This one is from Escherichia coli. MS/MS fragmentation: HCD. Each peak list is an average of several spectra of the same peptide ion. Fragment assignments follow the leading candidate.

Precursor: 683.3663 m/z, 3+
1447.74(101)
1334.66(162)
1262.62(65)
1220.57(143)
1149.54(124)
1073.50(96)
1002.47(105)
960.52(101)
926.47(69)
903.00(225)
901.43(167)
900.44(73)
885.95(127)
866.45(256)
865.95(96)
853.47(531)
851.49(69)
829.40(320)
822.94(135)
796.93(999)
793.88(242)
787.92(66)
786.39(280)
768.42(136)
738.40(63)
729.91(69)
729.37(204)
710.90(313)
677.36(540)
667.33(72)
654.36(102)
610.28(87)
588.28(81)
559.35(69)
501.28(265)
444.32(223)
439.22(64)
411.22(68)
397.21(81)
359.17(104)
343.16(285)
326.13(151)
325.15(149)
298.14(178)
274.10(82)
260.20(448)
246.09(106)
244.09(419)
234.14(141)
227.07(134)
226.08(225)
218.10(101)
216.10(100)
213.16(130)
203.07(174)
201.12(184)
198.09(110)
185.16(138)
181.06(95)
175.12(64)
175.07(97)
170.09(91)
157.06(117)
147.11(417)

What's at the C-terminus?
Lysine (K).

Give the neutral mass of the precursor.
2047.077 Da; that is (m/z − 1.00728) times 3.

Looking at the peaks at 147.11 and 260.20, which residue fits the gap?
Observed difference: 113.09. Matching residue: leucine or isoleucine (L/I). Residue mass: 113.08.

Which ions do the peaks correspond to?
147.11 -> y1; 260.20 -> y2; 444.32 -> y4; 559.35 -> y5; 654.36 -> y11²⁺; 710.90 -> y12²⁺; 768.42 -> y13²⁺; 796.93 -> y14²⁺; 853.47 -> y15²⁺; 903.00 -> y16²⁺; 960.52 -> y17²⁺; 244.09 -> b2; 343.16 -> b3; 787.92 -> y14-H2O²⁺; 226.08 -> b2-H2O; 227.07 -> b2-NH3; 325.15 -> b3-H2O; 326.13 -> b3-NH3; 439.22 -> b4-NH3; 610.28 -> b6-H2O; 793.88 -> b14-H2O²⁺; 829.40 -> b15-H2O²⁺; 885.95 -> b16-H2O²⁺; 216.10 -> a2; 677.36 -> parent-H2O³⁺; 185.16 -> internal-VL-CO; 213.16 -> internal-VL

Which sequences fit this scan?
QDVLGDLMSRNFIDAIIK
Confidence: 99%

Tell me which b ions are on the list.
b2 and b3.

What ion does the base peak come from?
Ion y14²⁺ is the peak at m/z 796.93: the last 14 residues (GDLMSRNFIDAIIK), charge 2+.